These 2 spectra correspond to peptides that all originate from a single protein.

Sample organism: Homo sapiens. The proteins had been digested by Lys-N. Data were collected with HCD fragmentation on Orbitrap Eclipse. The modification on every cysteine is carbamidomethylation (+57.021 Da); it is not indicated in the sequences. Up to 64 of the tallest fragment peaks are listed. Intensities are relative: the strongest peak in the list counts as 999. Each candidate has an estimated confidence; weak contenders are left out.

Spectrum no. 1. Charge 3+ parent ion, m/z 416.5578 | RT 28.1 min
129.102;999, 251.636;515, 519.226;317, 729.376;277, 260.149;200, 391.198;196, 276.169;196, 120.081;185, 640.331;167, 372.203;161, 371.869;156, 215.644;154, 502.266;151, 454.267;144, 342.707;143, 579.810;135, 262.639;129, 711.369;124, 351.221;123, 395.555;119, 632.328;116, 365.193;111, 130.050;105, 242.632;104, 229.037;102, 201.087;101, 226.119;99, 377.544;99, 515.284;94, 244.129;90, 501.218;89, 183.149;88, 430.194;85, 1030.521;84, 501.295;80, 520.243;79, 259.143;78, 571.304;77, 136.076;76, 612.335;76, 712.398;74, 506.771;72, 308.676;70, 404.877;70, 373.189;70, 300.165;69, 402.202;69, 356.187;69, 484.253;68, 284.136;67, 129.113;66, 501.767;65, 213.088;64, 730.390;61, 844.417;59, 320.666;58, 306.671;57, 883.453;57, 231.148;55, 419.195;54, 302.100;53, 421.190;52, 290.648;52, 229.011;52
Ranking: {"KFKDPLKDGEA": "99%"}
Peaks accounted for:
mz,ion
120.081,immonium F
201.087,y2-H2O
251.636,b4-NH3²⁺
259.143,b2-NH3
260.149,b4²⁺
276.169,b2
300.165,b5-NH3²⁺
302.100,internal DGE
308.676,b5²⁺
356.187,y7-H2O²⁺
365.193,y7²⁺
391.198,internal FKD
430.194,internal KDGE
454.267,internal KDPL
502.266,b4-NH3
506.771,b9-NH3²⁺
515.284,b9²⁺
571.304,b10-NH3²⁺
579.810,b10²⁺
632.328,y6
640.331,internal PLKDGE
711.369,y7-H2O
712.398,b6-NH3
729.376,y7
844.417,y8

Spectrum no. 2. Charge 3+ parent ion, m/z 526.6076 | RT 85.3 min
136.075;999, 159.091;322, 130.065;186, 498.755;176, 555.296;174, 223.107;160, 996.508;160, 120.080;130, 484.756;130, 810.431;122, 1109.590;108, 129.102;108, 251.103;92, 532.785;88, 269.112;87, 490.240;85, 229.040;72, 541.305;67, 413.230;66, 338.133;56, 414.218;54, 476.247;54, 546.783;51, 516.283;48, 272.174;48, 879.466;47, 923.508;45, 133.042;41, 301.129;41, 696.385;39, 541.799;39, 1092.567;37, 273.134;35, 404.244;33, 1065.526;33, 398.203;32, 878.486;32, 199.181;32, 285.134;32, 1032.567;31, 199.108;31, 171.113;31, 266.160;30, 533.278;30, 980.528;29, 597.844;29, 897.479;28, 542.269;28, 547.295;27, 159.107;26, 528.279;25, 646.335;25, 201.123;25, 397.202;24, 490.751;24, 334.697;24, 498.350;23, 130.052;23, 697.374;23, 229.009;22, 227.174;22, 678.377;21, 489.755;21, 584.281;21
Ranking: {"KHFPSVNWLISYS": "99%"}
Peaks accounted for:
mz,ion
120.080,immonium F
136.075,immonium Y
159.091,immonium W
199.181,internal LI-CO
201.123,internal IS
227.174,internal LI
251.103,y2-H2O
266.160,b2
269.112,y2
273.134,internal NW-CO
285.134,internal HF
301.129,internal NW
338.133,y3-H2O
397.202,b7-NH3²⁺
398.203,internal PSVN
413.230,b3
489.755,b8-H2O²⁺
490.240,b8-NH3²⁺
498.755,b8²⁺
546.783,b9-NH3²⁺
555.296,b9²⁺
584.281,internal PSVNW
678.377,b6-H2O
696.385,b6
810.431,b7
996.508,b8
1092.567,b9-NH3
1109.590,b9

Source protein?
V-type proton ATPase catalytic subunit A (ATP6V1A, P38606).

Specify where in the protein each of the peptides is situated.
KHFPSVNWLISYS (443-455), KFKDPLKDGEA (585-595).

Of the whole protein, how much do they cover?
24 of 617 residues, which is 4%.